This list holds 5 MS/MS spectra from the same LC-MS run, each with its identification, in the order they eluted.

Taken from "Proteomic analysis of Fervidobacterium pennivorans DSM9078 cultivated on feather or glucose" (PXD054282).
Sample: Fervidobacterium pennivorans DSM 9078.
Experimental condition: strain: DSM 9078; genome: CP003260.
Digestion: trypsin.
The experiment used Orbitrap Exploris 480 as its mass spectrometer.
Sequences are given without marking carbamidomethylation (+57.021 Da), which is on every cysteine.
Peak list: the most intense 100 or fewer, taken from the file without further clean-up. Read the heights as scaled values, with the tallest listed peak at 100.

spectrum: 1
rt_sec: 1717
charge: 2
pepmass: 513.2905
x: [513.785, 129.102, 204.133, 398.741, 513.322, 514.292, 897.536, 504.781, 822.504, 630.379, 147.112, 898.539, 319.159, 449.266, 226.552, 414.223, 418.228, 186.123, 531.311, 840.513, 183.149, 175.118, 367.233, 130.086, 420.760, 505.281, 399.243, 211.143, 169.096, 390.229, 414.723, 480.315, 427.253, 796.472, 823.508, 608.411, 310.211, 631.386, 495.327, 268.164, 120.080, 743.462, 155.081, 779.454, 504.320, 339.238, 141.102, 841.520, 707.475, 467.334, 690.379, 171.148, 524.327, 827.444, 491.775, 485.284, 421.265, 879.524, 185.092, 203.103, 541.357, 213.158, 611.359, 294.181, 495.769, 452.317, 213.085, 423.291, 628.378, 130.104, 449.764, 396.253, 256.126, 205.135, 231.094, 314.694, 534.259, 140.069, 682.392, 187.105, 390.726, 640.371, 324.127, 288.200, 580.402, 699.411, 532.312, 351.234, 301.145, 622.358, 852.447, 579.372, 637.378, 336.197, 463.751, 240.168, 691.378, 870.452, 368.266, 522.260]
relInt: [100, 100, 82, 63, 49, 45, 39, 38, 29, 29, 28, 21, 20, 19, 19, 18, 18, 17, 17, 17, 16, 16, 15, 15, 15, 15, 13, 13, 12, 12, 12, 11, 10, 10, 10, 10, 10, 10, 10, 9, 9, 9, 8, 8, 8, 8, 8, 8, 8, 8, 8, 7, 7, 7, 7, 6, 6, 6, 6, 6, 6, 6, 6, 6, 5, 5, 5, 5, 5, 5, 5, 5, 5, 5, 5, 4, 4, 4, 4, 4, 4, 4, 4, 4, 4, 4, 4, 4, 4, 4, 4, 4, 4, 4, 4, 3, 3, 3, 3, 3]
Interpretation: VVHGEPLFK
Estimated confidence: 90%
Runners-up: none close
Elemental formula: C49H76N12O12; Calculated mass: 1024.5706 Da; Protein match: Methionine--tRNA ligase (metG, H9UC66); Measured neutral mass: 1024.566 Da
What each peak is:
147.112 → y1
294.181 → y2
504.320 → y4
690.379 → y6
827.444 → y7
414.223 → y7²⁺
463.751 → y8²⁺
336.197 → b3
522.260 → b5
129.102 → y1-H2O
130.086 → y1-NH3
390.229 → y3-NH3
171.148 → a2
504.781 → p-NH3²⁺
120.080 → imm(F)
130.104 → y1-H2O+i
414.723 → y7²⁺+i
505.281 → p-NH3²⁺+i
691.378 → y6+i
Probably co-isolated: KGPIVIVDGK (2+, m/z 513.32): b2 186.123, y2 204.133, y3 319.159, y4 418.228, b5 495.327, y5 531.311, b6 608.411, y6 630.379, b7 707.475, y7 743.462, b8 822.504, y8 840.513, b9 879.524, y9 897.536

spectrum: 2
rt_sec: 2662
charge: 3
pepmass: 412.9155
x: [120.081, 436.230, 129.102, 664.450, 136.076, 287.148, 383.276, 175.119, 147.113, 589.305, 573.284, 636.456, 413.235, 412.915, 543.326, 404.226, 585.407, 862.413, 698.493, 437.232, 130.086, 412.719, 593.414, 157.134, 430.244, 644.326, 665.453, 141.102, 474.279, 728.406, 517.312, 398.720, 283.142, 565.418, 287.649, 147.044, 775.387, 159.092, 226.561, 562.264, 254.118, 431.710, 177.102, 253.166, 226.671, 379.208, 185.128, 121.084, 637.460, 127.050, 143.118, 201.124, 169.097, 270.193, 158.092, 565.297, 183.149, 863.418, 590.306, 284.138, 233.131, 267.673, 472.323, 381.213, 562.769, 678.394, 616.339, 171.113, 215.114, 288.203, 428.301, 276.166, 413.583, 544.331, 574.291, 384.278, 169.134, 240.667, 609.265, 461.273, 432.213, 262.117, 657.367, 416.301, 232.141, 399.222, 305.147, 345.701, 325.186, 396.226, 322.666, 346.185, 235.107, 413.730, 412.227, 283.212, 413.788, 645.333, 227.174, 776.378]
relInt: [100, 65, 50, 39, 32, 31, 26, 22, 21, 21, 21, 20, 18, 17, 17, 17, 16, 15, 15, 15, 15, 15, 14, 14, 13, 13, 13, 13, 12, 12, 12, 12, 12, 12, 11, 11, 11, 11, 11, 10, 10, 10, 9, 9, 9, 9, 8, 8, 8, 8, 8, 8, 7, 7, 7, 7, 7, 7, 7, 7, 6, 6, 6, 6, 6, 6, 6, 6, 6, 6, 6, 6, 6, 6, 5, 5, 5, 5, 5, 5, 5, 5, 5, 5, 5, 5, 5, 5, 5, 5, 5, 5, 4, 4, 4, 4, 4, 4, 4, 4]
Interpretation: IRLPIAHGFGR
Estimated confidence: 99%
Runners-up: none close
Elemental formula: C57H93N19O12; Calculated mass: 1235.7251 Da; Protein match: Phosphoribosylformylglycinamidine synthase subunit PurQ (purQ, H9UD58); Measured neutral mass: 1235.725 Da
What each peak is:
175.119 → y1
232.141 → y2
379.208 → y3
436.230 → y4
573.284 → y5
287.148 → y5²⁺
644.326 → y6
322.666 → y6²⁺
270.193 → b2
383.276 → b3
240.667 → b4²⁺
593.414 → b5
664.450 → b6
158.092 → y1-NH3
215.114 → y2-NH3
253.166 → b2-NH3
288.203 → b5-H2O²⁺
565.418 → a5
636.456 → a6
412.915 → p³⁺
262.117 → GFG internal
120.081 → imm(F)
121.084 → imm(F)+i
287.649 → y5²⁺+i
384.278 → b3+i
437.232 → y4+i
574.291 → y5+i
637.460 → a6+i
645.333 → y6+i
665.453 → b6+i
Probably co-isolated: LGGFSWDKNGR (3+, m/z 412.88): b2 171.113, y3 346.185, y4 474.279, y5 589.305, y6 775.387, y7 862.413

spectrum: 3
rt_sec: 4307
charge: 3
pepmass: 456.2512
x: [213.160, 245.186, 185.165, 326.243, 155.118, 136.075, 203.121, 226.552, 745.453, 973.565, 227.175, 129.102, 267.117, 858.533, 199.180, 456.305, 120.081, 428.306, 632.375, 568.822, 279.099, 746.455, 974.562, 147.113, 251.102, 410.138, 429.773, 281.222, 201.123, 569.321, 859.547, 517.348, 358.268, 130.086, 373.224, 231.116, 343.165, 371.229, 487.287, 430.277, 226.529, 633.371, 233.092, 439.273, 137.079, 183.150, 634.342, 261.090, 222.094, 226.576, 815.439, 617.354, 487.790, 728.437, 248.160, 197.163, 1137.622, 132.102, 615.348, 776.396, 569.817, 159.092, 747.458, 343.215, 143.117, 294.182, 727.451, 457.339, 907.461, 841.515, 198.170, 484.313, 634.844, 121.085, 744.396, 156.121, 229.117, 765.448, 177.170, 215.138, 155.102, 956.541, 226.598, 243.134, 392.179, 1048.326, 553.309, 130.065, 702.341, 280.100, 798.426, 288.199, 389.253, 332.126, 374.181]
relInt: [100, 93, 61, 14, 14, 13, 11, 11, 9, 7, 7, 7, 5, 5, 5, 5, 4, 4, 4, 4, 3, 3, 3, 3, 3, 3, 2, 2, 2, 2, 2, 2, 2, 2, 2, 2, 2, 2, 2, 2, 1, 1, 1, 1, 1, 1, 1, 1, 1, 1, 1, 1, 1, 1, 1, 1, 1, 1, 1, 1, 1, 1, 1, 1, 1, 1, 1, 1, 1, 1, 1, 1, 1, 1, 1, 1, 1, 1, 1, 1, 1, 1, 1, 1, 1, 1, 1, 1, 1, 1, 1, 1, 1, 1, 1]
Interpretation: VMYDILDRITK
Estimated confidence: 99%
Runners-up: none close
Elemental formula: C61H103N15O18S; Calculated mass: 1365.7326 Da; Protein match: NADH:ubiquinone oxidoreductase, NADH-binding (51 kD) subunit (Ferpe_1118, H9UCH6); Measured neutral mass: 1365.732 Da
What each peak is:
147.113 → y1
248.160 → y2
517.348 → y4
632.375 → y5
745.453 → y6
858.533 → y7
429.773 → y7²⁺
973.565 → y8
487.287 → y8²⁺
568.822 → y9²⁺
634.342 → y10²⁺
231.116 → b2
129.102 → y1-H2O
130.086 → y1-NH3
615.348 → y5-NH3
727.451 → y6-H2O
728.437 → y6-NH3
841.515 → y7-NH3
956.541 → y8-NH3
203.121 → a2
136.075 → imm(Y)
137.079 → imm(Y)+i
430.277 → y7²⁺+i
487.790 → y8²⁺+i
569.321 → y9²⁺+i
569.817 → y9²⁺+2i
634.844 → y10²⁺+i
746.455 → y6+i
747.458 → y6+2i
974.562 → y8+i

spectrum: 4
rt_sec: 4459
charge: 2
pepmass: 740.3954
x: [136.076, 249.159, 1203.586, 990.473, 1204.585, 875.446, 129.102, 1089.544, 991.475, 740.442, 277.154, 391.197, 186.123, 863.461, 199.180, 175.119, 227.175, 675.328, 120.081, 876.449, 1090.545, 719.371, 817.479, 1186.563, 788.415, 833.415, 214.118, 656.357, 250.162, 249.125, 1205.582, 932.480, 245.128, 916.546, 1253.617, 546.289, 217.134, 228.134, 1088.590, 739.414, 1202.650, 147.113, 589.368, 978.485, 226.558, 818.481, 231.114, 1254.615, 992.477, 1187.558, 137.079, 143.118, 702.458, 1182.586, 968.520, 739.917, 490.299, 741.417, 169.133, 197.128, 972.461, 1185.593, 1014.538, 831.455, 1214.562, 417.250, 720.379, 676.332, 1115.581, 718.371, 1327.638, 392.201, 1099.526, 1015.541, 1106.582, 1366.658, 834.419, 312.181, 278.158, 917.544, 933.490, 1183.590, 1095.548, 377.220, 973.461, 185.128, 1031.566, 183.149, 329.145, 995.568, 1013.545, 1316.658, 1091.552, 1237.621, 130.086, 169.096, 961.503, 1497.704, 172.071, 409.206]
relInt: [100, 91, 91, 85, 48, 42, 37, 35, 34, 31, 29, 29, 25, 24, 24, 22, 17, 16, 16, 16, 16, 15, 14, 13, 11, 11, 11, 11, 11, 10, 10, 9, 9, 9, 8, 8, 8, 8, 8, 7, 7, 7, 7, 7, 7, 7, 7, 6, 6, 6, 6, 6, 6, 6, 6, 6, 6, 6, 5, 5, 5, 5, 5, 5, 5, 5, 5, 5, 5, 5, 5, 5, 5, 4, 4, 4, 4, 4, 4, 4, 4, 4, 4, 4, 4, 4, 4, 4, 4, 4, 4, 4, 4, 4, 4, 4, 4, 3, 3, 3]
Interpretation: LLASYVNPNVFDK
Estimated confidence: 99%
Runners-up: none close
Elemental formula: C69H106N16O20; Calculated mass: 1478.7769 Da; Protein match: ABC-type dipeptide/oligopeptide/nickel transport system, permease component (Ferpe_0613, H9UB50); Measured neutral mass: 1478.776 Da
What each peak is:
147.113 → y1
409.206 → y3
719.371 → y6
833.415 → y7
932.480 → y8
1095.548 → y9
1182.586 → y10
1253.617 → y11
227.175 → b2
129.102 → y1-H2O
130.086 → y1-NH3
391.197 → y3-H2O
1316.658 → b12-NH3
199.180 → a2
120.081 → imm(F)
136.076 → imm(Y)
137.079 → imm(Y)+i
392.201 → y3-H2O+i
720.379 → y6+i
834.419 → y7+i
933.490 → y8+i
1183.590 → y10+i
1254.615 → y11+i
Probably co-isolated: YINVDSIEELER (2+, m/z 740.37): y1 175.119, b2 277.154, y4 546.289, y5 675.328, y6 788.415, y7 875.446, y8 990.473, y9 1089.544, y10 1203.586

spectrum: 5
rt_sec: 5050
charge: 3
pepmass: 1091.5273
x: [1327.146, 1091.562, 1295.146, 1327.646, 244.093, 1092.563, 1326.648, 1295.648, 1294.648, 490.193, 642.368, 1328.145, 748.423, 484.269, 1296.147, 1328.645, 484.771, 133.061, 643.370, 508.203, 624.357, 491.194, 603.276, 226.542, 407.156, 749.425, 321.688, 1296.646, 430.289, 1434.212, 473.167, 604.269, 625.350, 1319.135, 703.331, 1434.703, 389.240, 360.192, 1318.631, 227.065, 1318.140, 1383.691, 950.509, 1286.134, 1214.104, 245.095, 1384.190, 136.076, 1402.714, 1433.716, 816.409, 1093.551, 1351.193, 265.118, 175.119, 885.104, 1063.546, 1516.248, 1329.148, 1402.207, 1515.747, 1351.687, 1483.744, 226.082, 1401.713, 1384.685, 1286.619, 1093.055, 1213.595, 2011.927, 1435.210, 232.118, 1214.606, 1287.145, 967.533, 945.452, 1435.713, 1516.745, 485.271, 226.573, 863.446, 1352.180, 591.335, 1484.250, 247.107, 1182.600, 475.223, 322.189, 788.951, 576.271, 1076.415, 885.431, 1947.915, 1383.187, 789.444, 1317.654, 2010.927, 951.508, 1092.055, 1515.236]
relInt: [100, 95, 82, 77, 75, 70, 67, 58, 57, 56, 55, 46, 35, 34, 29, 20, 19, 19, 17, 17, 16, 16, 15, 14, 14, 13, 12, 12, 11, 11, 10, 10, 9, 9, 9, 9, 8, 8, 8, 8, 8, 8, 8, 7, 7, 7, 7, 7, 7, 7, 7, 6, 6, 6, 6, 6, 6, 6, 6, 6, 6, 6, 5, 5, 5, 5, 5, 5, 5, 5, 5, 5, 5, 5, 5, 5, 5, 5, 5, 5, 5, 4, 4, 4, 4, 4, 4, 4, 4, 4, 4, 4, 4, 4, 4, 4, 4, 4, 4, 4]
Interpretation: DQYTIPENWSNM(+15.99)SNPAQVTIPIDPDRVR
Estimated confidence: 99%
Runners-up: none close
Elemental formula: C141H218N40O48S; Calculated mass: 3271.5568 Da; Protein match: GLUG motif-containing protein (Ferpe_1998, H9UEV3); Measured neutral mass: 3271.560 Da
What each peak is:
175.119 → y1
430.289 → y3
642.368 → y5
321.688 → y5²⁺
967.533 → y8
484.269 → y8²⁺
591.335 → y10²⁺
788.951 → y14²⁺
1063.546 → y19²⁺
1213.595 → y21²⁺
1326.648 → y23²⁺
1383.187 → y24²⁺
1433.716 → y25²⁺
1515.236 → y26²⁺
244.093 → b2
407.156 → b3
508.203 → b4
624.357 → y5-H2O
950.509 → y8-NH3
1294.648 → y23-CH4SO²⁺
1317.654 → y23-H2O²⁺
1318.140 → y23-NH3²⁺
1351.193 → y24-CH4SO²⁺
1401.713 → y25-CH4SO²⁺
226.082 → b2-H2O
227.065 → b2-NH3
490.193 → b4-H2O
603.276 → b5-H2O
247.107 → YT-H2O internal
265.118 → YT internal
136.076 → imm(Y)
245.095 → b2+i
322.189 → y5²⁺+i
484.771 → y8²⁺+i
485.271 → y8²⁺+2i
491.194 → b4-H2O+i
643.370 → y5+i
951.508 → y8-NH3+i
1214.104 → y21²⁺+i
1214.606 → y21²⁺+2i
1295.146 → y23-CH4SO²⁺+i
1295.648 → y23-CH4SO²⁺+2i
1296.147 → y23-CH4SO²⁺+3i
1318.631 → y23-NH3²⁺+i
1319.135 → y23-NH3²⁺+2i
1327.146 → y23²⁺+i
1327.646 → y23²⁺+2i
1328.145 → y23²⁺+3i
1351.687 → y24-CH4SO²⁺+i
1352.180 → y24-CH4SO²⁺+2i
1383.691 → y24²⁺+i
1384.190 → y24²⁺+2i
1384.685 → y24²⁺+3i
1402.207 → y25-CH4SO²⁺+i
1402.714 → y25-CH4SO²⁺+2i
1434.212 → y25²⁺+i
1434.703 → y25²⁺+2i
1435.210 → y25²⁺+3i
1515.747 → y26²⁺+i
1516.248 → y26²⁺+2i
1516.745 → y26²⁺+3i